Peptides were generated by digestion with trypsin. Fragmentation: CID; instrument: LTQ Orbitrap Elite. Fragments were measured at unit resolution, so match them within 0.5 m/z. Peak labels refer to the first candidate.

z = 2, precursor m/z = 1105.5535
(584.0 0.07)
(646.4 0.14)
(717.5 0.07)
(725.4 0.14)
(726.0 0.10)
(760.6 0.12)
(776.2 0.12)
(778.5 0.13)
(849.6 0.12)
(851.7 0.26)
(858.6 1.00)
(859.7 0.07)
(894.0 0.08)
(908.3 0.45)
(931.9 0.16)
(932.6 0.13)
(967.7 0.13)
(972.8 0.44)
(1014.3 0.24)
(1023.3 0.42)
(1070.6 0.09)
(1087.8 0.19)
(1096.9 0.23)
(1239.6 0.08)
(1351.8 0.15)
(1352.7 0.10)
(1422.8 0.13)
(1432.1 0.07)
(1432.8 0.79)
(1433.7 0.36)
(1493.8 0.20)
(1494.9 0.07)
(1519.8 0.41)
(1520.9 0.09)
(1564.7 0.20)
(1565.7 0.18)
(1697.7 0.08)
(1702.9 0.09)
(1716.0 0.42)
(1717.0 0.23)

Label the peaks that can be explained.
646.4 y5; 717.5 y6; 760.6 y14^2; 778.5 b7; 849.6 y16-H2O^2; 851.7 b16^2; 858.6 y16^2; 908.3 b17^2; 967.7 y18^2; 1023.3 b19^2 or y19-H2O^2; 1096.9 p-H2O^2; 1351.8 b12; 1352.7 b12+i; 1422.8 b13; 1432.8 y13; 1433.7 y13+i; 1493.8 b14; 1494.9 b14+i; 1519.8 y14; 1520.9 y14+i; 1564.7 b15; 1565.7 b15+i; 1716.0 y16; 1717.0 y16+i

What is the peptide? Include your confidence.
FEAFPVSPPEHIAAAHIETF - confident, 99%